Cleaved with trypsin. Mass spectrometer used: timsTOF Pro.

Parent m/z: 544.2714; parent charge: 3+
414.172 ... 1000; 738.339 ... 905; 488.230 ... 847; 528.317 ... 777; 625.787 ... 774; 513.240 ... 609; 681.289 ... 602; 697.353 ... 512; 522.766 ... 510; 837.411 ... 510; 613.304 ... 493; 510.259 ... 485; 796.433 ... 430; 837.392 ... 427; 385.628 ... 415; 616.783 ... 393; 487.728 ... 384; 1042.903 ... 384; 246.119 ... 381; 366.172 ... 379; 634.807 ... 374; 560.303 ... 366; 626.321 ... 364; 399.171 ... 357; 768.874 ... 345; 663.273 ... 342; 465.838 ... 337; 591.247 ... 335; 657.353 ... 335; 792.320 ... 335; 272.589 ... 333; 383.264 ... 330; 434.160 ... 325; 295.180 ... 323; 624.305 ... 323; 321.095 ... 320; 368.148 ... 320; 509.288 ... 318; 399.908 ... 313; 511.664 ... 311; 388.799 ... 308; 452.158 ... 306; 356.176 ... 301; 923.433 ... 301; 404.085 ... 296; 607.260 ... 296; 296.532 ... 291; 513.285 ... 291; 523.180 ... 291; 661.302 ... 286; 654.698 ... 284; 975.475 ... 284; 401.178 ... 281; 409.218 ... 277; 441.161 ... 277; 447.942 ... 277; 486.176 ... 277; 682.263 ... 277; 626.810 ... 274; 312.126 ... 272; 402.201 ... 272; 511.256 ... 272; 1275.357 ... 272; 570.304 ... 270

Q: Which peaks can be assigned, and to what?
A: 510.259 (y4+) | 624.305 (y5+) | 738.339 (y6+) | 837.411 (y7+) | 625.787 (y10++) | 528.317 (b5+) | 657.353 (b6+) | 607.260 (y5-NH3+) | 616.783 (y10-H2O++)

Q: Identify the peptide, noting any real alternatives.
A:
  PALVFEHVNNTDFK 99%